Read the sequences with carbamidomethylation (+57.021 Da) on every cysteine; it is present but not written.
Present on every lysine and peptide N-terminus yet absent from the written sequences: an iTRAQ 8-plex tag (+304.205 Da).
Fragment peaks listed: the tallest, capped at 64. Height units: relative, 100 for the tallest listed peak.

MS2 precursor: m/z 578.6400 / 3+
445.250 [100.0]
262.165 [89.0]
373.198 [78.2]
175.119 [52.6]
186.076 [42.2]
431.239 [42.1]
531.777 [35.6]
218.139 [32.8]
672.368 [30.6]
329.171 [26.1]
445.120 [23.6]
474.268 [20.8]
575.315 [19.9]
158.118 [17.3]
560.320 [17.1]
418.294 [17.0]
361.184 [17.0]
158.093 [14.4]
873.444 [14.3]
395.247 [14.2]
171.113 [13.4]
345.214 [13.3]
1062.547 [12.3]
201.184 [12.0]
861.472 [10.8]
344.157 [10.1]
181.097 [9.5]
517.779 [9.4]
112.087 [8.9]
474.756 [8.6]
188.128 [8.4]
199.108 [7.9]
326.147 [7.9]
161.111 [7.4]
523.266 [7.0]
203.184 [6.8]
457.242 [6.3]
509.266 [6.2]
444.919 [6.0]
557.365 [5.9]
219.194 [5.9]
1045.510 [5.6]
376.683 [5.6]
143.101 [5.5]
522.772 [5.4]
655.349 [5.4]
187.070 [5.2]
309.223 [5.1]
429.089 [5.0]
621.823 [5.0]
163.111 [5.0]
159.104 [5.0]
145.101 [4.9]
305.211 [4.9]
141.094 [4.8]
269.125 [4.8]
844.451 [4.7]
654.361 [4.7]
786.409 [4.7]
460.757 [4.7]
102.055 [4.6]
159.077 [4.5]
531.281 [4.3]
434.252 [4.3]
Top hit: LRDGDSNPTLGER
Chance of being right: 0.99
Alternatives: none
Modifications: only the fixed ones | Formula: C64[13C]7H120N23[15N]O26 | Mass error: -1.7 ppm | Explained intensity: 40% | Protein match: Huntingtin (Htt, P51111) | Protein positions: 1685-1697 | Order not fixed by the main ion series: R2-D3, G4-D5, G11-E12
What each peak is:
445.250 [100.0] <?>
262.165 [89.0] <?>
373.198 [78.2] <?>
175.119 [52.6] <y1>
186.076 [42.2] <?>
431.239 [42.1] <b5(2+)>
531.777 [35.6] <b7(2+)>
218.139 [32.8] <?>
672.368 [30.6] <y6>
329.171 [26.1] <?>
445.120 [23.6] <?>
474.268 [20.8] <y4>
575.315 [19.9] <y5>
158.118 [17.3] <?>
560.320 [17.1] <?>
418.294 [17.0] <b1>
361.184 [17.0] <y3>
158.093 [14.4] <y1-NH3>
873.444 [14.3] <y8>
395.247 [14.2] <?>
171.113 [13.4] <?>
345.214 [13.3] <b3(2+)>
1062.547 [12.3] <b7>
201.184 [12.0] <?>
861.472 [10.8] <b5>
344.157 [10.1] <y3-NH3>
181.097 [9.5] <y3(2+)>
517.779 [9.4] <?>
112.087 [8.9] <imm. R-NH3>
474.756 [8.6] <b6(2+)>
188.128 [8.4] <?>
199.108 [7.9] <?>
326.147 [7.9] <?>
161.111 [7.4] <?>
523.266 [7.0] <b7-H2O(2+) M+1>
203.184 [6.8] <?>
457.242 [6.3] <y4-NH3>
509.266 [6.2] <?>
444.919 [6.0] <?>
557.365 [5.9] <b2-NH3>
219.194 [5.9] <?>
1045.510 [5.6] <?>
376.683 [5.6] <?>
143.101 [5.5] <?>
522.772 [5.4] <b7-H2O(2+)>
655.349 [5.4] <y6-NH3>
187.070 [5.2] <?>
309.223 [5.1] <?>
429.089 [5.0] <?>
621.823 [5.0] <b9-H2O(2+)>
163.111 [5.0] <?>
159.104 [5.0] <?>
145.101 [4.9] <?>
305.211 [4.9] <cleaved tag>
141.094 [4.8] <?>
269.125 [4.8] <?>
844.451 [4.7] <b5-NH3>
654.361 [4.7] <y6-H2O>
786.409 [4.7] <y7>
460.757 [4.7] <?>
102.055 [4.6] <imm. E>
159.077 [4.5] <?>
531.281 [4.3] <?>
434.252 [4.3] <?>

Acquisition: The sample under study is from Rattus rattus. Conditions of this sample: material: INS-1E insulinoma cells; strain: INS-1E. Protease used: trypsin. Instrument: LTQ Orbitrap Velos; fragmentation: HCD.